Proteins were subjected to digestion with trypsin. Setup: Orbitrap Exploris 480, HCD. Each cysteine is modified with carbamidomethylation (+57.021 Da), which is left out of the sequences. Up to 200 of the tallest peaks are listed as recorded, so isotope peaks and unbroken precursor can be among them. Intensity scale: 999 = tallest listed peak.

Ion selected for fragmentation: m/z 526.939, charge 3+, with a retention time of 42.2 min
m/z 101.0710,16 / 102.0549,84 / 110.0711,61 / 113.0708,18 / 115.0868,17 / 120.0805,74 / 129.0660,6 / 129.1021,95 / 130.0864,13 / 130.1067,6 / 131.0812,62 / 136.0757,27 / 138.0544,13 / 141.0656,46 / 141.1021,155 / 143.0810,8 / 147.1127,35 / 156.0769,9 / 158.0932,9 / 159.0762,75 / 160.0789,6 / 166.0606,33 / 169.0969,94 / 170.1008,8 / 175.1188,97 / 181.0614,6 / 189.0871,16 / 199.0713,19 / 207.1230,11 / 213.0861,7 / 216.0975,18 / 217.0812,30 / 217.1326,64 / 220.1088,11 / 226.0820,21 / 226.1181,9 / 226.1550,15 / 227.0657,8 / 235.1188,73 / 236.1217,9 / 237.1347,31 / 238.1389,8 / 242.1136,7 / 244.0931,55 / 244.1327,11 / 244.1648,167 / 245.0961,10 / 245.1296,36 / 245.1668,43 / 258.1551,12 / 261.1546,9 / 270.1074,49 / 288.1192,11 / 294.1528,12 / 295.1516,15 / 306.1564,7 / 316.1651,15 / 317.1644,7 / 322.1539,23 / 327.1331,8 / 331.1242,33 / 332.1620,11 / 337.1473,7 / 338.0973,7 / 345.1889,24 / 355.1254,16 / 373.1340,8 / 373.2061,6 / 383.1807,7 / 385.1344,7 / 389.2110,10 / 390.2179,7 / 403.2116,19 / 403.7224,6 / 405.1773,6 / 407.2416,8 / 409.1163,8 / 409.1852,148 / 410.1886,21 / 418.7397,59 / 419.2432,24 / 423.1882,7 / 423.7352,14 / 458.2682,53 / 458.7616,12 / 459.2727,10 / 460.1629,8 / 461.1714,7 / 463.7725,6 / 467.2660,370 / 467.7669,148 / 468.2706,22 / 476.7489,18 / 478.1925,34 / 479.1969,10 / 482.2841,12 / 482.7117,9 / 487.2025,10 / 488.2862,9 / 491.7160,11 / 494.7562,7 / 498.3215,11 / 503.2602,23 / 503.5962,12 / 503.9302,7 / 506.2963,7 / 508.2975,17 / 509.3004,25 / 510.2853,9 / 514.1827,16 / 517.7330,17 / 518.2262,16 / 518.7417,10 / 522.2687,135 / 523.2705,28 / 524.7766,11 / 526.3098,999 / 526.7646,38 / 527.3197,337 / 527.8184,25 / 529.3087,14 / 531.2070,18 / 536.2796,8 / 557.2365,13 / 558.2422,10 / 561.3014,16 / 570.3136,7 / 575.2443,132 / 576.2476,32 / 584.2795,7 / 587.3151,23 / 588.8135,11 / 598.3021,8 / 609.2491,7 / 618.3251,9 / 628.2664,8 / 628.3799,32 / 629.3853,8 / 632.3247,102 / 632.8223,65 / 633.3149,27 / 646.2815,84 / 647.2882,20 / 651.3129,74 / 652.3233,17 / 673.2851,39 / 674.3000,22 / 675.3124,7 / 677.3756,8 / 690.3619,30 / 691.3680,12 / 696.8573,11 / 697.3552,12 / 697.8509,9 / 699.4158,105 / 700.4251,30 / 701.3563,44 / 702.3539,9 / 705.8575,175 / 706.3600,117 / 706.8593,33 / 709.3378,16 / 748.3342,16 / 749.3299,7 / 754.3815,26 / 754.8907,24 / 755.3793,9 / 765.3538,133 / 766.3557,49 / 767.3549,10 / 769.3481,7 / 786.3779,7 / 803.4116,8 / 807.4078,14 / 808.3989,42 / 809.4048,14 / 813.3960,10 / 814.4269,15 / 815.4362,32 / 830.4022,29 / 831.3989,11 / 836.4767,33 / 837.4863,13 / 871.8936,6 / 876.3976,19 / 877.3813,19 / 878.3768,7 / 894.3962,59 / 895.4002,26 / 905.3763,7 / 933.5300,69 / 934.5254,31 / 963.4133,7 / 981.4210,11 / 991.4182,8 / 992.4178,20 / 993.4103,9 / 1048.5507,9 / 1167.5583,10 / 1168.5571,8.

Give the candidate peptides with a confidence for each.
APFSQDPHAVREPK
Assignment confidence: 0.99

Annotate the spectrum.
immonium Q 101.0710 | immonium E 102.0549 | immonium H 110.0711 | immonium F 120.0805 | y1-H2O 129.1021 | y1-NH3 130.0864 | y1-H2O 13C 130.1067 | a2 141.1021 | y1 147.1127 | b2 169.0969 | b2 13C 170.1008 | internal PH-CO 207.1230 | internal DP 213.0861 | internal SQ 216.0975 | internal PF-CO 217.1326 | y2-H2O 226.1550 | internal PH 235.1188 | internal PH 13C 236.1217 | internal QD 244.0931 | y2 244.1648 | internal QD 13C 245.0961 | internal PF 245.1296 | y2 13C 245.1668 | internal PHA 306.1564 | b3 316.1651 | internal SQD 331.1242 | internal PFS 332.1620 | y3 373.2061 | y7^2+ 418.7397 | y7^2+ 13C 419.2432 | y8^2+ 467.2660 | y8^2+ 13C 467.7669 | y8^2+ 13C2 468.2706 | internal FSQD 478.1925 | internal FSQD 13C 479.1969 | y13^3+ 503.2602 | y13^3+ 13C 503.5962 | y13^3+ 13C2 503.9302 | y9^2+ 524.7766 | y4 529.3087 | internal PFSQD 575.2443 | internal PFSQD 13C 576.2476 | y10^2+ 588.8135 | b6-H2O 628.2664 | y5 628.3799 | y5 13C 629.3853 | y11^2+ 632.3247 | y11^2+ 13C 632.8223 | b6 646.2815 | b6 13C 647.2882 | y12-H2O^2+ 696.8573 | y12-H2O^2+ 13C 697.3552 | y12-H2O^2+ 13C2 697.8509 | y6 699.4158 | y6 13C 700.4251 | y12^2+ 705.8575 | y12^2+ 13C 706.3600 | y12^2+ 13C2 706.8593 | y13^2+ 754.3815 | y7 836.4767 | y7 13C 837.4863 | y8 933.5300 | y8 13C 934.5254 | y9 1048.5507
Probable co-eluting peptide: ASENELSM[Oxidation]R, charge 2, m/z 526.74; its peaks: b2 159.0762 | y1 175.1188 | b3 288.1192 | y2 322.1539 | y3 409.1852 | y4 522.2687 | b5 531.2070 | y5 651.3129 | y6 765.3538 | y7 894.3962